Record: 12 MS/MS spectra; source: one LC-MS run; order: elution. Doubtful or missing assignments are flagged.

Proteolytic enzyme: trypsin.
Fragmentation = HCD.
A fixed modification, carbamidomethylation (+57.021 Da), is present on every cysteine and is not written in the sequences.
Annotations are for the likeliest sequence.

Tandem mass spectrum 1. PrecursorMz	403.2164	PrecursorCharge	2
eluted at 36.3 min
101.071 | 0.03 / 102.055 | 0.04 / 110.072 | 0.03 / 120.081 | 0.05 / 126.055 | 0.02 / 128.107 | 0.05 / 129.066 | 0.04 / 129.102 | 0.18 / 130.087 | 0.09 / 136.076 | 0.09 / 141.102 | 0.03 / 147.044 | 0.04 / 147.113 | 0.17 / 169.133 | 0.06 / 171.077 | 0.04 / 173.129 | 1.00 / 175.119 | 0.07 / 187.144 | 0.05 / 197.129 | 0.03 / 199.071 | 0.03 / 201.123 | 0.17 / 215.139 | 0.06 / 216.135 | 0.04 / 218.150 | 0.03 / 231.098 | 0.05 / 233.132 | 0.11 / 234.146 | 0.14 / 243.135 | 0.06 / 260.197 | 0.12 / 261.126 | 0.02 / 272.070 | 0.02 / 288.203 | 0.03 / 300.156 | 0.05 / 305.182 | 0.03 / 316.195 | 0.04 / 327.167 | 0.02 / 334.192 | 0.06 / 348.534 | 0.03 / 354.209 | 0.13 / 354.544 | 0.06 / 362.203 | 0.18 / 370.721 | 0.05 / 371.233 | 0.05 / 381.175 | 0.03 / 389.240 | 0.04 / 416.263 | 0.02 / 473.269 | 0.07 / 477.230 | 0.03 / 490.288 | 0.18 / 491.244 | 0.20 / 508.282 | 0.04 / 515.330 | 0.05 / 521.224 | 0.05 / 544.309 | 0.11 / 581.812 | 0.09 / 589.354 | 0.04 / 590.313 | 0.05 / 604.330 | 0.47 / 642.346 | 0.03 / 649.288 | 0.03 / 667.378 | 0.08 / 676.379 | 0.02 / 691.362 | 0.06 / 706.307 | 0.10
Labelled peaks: 147.11 is y1, 260.20 is y2, 389.24 is y3, 490.29 is y4, 589.35 is y5, 129.10 is y1-H2O, 130.09 is y1-NH3, 371.23 is y3-H2O, 199.07 is b2-H2O, 102.06 is a1
Best hit: ESVTEIK
Probability: 0.98
Mods: none
Molecular formula: C34H60N8O14
Monoisotopic mass: 804.4229 Da
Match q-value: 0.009
Stretches of unproven order: E1-S2

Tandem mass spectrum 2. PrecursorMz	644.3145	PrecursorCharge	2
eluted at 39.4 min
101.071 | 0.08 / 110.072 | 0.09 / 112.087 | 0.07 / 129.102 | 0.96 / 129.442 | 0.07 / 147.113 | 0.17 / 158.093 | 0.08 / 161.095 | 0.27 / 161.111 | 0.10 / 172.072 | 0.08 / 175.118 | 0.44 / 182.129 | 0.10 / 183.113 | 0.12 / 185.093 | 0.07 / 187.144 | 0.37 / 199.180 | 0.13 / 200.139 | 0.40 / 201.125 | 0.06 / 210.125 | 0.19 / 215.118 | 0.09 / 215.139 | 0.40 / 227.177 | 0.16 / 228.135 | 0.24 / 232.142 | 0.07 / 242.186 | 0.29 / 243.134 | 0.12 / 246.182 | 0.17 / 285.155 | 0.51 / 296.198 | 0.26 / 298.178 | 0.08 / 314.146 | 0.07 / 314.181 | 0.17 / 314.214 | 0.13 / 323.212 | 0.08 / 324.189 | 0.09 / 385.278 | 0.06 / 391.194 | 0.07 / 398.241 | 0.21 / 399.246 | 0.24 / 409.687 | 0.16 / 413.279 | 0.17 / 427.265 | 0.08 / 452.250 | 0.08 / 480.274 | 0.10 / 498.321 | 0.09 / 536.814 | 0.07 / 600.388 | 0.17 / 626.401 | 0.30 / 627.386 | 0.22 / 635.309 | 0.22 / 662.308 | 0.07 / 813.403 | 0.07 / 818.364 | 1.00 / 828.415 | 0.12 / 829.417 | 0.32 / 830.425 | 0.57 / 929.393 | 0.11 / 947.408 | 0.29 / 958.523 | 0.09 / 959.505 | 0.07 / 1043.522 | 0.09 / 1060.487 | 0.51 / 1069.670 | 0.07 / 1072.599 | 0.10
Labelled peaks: 175.12 is y1, 391.19 is y3, 818.36 is y7, 409.69 is y7^2, 947.41 is y8, 1060.49 is y9, 228.14 is b2, 158.09 is y1-NH3, 929.39 is y8-H2O, 210.13 is b2-H2O, 323.21 is b3-H2O, 324.19 is b3-NH3, 452.25 is b4-H2O, 101.07 is a1, 200.14 is a2, 635.31 is p-H2O^2, 112.09 is imm. R-NH3
Best hit: QVIEPSQDSER
Probability: 0.85
Lower-ranked matches: none of these - 0.15
Mods: none
Molecular formula: C52H86N16O22
Monoisotopic mass: 1286.6103 Da
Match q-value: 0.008
Stretches of unproven order: Q1-V2, P5-D8, S9-E10

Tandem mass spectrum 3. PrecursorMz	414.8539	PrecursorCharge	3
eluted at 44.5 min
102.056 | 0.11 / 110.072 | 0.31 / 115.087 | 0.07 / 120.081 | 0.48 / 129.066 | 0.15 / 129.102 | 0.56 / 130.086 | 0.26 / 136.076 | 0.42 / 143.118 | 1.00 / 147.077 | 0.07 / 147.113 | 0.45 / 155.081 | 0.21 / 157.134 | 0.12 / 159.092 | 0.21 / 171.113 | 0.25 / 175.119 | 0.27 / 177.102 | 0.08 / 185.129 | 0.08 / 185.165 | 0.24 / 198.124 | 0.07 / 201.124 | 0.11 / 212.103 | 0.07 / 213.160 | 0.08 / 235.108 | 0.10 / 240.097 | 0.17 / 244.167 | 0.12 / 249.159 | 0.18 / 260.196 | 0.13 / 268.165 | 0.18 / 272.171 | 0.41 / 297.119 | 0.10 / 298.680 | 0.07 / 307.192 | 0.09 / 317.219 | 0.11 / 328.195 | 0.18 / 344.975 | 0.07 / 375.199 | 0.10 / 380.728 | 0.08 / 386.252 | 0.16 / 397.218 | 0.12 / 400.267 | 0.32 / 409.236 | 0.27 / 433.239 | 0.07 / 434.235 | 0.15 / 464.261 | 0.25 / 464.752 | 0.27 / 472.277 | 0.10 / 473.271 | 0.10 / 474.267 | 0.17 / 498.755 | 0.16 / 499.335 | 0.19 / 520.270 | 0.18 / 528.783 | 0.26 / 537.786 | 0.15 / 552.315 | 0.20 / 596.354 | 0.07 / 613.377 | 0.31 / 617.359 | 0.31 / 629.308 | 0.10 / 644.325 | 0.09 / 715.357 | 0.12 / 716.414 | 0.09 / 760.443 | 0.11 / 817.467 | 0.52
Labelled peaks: none made
Best hit: unknown

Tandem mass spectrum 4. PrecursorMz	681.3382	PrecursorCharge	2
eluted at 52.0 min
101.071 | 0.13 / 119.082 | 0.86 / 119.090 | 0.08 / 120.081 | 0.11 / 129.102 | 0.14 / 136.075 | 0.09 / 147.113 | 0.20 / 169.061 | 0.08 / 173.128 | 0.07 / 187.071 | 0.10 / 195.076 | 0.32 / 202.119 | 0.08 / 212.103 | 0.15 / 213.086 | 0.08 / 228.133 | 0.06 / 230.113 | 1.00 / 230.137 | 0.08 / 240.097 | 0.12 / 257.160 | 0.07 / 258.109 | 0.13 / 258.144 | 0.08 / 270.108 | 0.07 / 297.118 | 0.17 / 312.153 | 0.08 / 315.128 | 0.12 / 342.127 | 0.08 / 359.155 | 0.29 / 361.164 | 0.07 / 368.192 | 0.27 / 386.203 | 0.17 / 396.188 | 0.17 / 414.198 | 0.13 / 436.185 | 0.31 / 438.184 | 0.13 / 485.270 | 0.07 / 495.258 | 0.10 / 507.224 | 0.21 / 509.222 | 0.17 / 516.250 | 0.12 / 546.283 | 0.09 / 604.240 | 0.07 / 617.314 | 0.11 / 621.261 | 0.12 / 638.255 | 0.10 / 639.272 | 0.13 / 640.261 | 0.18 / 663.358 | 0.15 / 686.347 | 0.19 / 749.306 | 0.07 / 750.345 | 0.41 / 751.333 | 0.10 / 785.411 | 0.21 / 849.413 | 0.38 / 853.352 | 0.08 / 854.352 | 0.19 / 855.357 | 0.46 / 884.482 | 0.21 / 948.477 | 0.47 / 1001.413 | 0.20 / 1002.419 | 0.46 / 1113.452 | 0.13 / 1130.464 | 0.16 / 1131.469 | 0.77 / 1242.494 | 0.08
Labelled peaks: none made
Best hit: unknown

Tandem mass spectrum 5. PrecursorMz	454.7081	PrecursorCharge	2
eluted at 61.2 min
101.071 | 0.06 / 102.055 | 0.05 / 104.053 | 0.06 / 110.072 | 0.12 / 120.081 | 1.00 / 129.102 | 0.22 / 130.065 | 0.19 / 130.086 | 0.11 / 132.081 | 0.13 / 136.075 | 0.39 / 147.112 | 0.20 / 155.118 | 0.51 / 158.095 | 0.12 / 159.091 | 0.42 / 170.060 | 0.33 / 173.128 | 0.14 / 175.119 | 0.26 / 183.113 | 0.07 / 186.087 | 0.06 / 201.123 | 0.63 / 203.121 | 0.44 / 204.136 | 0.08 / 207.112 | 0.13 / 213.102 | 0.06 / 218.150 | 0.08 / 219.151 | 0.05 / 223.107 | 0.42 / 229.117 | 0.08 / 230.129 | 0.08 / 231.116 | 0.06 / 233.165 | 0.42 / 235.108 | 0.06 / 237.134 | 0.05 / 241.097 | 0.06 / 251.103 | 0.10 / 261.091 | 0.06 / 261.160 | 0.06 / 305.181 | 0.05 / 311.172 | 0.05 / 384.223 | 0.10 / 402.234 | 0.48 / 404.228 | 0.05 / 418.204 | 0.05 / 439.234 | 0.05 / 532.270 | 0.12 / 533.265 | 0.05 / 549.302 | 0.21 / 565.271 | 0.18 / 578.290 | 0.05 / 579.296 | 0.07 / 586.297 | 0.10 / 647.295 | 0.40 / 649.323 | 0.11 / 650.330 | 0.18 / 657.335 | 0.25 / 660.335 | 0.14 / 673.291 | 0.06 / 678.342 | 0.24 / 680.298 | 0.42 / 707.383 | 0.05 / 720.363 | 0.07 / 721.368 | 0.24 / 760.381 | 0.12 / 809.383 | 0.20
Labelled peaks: 175.12 is y1, 418.20 is y3, 565.27 is y4, 680.30 is y5, 229.12 is b2, 201.12 is a2, 102.06 is imm. E, 120.08 is imm. F
Best hit: DLDFNER
Probability: 0.70
Lower-ranked matches: none of these - 0.30

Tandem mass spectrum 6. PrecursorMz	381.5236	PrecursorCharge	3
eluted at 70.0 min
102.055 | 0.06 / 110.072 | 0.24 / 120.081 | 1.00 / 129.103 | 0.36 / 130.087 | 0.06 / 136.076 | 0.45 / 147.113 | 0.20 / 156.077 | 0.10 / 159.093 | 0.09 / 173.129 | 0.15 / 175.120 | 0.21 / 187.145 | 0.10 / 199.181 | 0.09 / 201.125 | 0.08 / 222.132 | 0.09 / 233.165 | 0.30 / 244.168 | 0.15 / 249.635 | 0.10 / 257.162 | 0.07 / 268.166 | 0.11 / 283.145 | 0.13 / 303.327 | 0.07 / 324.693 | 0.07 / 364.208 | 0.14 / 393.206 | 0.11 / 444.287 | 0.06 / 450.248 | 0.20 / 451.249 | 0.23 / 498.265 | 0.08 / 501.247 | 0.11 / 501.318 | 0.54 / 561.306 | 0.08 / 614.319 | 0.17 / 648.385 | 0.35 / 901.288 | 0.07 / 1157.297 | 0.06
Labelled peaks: none made
Best hit: none found

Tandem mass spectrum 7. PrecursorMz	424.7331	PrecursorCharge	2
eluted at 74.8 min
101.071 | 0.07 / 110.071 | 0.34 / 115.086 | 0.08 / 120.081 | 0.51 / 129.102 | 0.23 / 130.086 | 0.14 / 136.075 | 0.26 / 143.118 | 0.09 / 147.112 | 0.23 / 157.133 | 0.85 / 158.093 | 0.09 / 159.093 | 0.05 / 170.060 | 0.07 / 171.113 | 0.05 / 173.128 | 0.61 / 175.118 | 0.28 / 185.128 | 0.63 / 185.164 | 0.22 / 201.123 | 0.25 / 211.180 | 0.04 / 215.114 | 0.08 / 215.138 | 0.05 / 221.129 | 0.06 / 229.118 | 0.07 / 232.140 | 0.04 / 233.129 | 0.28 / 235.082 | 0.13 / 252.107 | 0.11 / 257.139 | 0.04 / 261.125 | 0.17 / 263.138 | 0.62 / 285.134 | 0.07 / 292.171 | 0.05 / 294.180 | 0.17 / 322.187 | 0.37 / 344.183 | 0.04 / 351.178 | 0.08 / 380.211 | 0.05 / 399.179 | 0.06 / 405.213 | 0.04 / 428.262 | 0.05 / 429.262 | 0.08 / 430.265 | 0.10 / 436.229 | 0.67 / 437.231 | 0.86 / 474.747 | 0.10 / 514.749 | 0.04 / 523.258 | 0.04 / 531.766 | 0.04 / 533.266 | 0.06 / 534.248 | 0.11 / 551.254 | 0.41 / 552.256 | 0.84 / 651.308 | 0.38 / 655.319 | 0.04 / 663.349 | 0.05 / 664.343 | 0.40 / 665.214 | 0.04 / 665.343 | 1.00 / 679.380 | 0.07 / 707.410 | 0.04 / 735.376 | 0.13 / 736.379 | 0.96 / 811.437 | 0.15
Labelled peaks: 175.12 is y1, 322.19 is y2, 664.34 is y5, 735.38 is y6, 185.13 is b2, 158.09 is y1-NH3, 533.27 is y4-NH3, 157.13 is a2, 120.08 is imm. F
Best hit: LANIDFR
Probability: 0.55
Lower-ranked matches: none of these - 0.45

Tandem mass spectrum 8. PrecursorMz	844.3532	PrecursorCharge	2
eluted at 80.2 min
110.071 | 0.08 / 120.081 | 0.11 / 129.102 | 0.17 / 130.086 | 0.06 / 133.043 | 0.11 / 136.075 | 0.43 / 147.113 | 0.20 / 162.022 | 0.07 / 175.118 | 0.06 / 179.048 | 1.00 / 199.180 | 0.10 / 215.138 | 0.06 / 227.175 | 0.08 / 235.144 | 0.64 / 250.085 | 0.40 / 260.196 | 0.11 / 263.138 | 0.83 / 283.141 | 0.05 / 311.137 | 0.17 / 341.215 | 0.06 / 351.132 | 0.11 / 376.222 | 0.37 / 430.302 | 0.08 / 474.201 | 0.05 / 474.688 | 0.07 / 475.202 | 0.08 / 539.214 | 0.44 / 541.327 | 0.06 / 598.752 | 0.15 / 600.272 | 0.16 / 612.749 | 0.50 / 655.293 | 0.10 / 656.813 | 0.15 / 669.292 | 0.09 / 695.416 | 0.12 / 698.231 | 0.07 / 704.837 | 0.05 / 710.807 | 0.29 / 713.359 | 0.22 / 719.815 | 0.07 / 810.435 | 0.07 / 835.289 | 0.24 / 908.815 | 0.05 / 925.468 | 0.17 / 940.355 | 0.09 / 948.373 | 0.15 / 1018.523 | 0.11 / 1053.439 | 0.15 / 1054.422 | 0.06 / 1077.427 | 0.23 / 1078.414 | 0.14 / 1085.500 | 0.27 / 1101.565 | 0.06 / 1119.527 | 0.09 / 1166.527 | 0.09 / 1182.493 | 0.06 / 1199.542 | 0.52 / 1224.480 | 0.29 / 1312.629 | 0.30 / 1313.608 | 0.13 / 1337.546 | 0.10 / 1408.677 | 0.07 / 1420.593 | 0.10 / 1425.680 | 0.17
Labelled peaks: none made
Best hit: no peptide assigned
A peptide near this m/z would explain some peaks: YVLLNCDDHQGLLK (2+), giving 147.11 is y1, 260.20 is y2, 263.14 is b2, 376.22 is b3, 430.30 is y4, 695.42 is y6, 925.47 is y8, 1085.50 is y9, 1199.54 is y10, 1312.63 is y11

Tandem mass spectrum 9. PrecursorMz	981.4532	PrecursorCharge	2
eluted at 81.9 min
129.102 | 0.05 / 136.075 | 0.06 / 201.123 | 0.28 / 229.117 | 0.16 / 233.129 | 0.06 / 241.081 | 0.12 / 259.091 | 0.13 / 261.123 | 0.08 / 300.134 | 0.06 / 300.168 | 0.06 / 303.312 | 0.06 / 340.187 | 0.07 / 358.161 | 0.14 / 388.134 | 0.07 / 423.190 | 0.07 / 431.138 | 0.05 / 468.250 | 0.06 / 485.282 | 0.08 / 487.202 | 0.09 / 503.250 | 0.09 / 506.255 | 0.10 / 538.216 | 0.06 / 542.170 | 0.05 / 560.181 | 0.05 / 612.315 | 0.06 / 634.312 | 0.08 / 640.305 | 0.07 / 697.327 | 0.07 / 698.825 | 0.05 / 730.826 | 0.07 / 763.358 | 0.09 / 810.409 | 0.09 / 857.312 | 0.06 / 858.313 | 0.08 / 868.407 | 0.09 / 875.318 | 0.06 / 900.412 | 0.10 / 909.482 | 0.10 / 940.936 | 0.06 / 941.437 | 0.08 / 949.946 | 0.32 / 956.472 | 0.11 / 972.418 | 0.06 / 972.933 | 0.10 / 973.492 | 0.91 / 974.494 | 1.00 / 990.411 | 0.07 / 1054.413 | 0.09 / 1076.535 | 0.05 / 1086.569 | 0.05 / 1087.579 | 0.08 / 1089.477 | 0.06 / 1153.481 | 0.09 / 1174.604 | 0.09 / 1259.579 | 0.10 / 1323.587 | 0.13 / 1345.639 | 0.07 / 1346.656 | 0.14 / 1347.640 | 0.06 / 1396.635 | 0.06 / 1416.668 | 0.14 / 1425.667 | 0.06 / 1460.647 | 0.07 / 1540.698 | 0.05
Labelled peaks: none made
Best hit: unassigned
A peptide near this m/z would explain some peaks: DIEEEGDSIPLEQSTNGK (2+), giving 229.12 is b2, 358.16 is b3, 487.20 is b4, 506.26 is y5, 634.31 is y6, 763.36 is y7, 973.49 is y9

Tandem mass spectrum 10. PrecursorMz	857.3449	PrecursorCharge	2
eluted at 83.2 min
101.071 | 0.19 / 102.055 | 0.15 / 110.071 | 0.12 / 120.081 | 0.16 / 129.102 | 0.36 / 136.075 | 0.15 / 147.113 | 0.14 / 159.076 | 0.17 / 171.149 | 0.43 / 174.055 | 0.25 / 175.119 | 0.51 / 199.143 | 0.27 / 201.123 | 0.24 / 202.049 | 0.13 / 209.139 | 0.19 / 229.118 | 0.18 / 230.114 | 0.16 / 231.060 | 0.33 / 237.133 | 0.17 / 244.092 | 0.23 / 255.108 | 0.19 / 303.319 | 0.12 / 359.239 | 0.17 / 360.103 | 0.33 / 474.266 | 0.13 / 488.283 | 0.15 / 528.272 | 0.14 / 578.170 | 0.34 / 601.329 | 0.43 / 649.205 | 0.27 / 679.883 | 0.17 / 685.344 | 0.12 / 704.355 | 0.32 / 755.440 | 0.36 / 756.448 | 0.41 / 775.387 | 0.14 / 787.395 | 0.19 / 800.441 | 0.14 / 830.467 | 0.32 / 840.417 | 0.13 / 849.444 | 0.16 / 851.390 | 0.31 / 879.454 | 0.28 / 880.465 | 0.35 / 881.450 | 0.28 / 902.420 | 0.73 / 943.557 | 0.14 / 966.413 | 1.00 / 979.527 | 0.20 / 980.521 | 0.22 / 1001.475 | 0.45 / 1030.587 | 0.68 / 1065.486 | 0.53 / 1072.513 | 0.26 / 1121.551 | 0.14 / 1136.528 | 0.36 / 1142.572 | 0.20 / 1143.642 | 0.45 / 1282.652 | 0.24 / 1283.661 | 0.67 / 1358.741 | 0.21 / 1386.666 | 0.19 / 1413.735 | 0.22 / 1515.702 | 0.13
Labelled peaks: none made
Best hit: no peptide assigned

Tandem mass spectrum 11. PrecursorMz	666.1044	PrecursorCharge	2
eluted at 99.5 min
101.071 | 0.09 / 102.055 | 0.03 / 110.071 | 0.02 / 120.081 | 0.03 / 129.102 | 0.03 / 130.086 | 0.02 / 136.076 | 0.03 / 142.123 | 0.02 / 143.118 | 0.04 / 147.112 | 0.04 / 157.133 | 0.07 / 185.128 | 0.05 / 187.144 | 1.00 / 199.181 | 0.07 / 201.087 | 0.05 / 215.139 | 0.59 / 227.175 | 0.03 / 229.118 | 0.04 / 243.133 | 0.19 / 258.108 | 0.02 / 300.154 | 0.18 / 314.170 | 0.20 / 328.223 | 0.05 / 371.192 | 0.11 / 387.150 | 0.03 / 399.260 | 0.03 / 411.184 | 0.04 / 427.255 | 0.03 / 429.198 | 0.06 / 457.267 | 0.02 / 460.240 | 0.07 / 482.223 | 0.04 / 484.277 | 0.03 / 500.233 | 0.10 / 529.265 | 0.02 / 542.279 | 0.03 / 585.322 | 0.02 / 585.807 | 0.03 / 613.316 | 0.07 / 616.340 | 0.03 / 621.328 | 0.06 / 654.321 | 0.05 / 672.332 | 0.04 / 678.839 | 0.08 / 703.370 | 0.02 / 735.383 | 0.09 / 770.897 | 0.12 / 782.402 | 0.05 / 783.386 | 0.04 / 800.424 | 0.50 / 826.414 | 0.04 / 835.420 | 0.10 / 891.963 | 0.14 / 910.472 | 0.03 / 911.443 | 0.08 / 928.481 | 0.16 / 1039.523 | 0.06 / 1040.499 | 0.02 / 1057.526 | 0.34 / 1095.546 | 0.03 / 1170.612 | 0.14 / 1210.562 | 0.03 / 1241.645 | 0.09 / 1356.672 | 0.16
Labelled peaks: none made
Best hit: none found

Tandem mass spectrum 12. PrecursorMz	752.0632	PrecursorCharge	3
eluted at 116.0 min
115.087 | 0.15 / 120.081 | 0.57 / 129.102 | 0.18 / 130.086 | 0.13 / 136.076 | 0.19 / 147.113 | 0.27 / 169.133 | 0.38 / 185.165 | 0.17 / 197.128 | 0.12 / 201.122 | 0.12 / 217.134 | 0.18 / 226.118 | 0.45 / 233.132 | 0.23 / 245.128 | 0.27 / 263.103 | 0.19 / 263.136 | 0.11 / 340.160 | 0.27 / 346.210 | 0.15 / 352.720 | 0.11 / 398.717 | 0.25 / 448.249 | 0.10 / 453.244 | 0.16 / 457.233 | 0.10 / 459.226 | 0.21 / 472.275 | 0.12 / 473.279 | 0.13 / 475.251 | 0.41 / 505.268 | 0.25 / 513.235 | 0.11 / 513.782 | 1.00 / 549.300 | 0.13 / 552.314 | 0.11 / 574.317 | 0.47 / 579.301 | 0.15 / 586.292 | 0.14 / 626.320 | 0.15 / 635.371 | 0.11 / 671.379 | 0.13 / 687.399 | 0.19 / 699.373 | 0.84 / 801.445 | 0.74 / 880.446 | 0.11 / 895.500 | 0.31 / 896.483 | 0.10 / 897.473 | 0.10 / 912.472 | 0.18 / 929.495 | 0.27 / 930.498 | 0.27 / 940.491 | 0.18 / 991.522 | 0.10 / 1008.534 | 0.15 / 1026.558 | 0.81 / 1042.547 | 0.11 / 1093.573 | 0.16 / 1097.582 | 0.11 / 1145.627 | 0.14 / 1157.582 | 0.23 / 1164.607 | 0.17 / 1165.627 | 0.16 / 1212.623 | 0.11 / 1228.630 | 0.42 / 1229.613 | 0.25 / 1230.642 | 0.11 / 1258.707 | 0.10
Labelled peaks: none made
Best hit: no confident match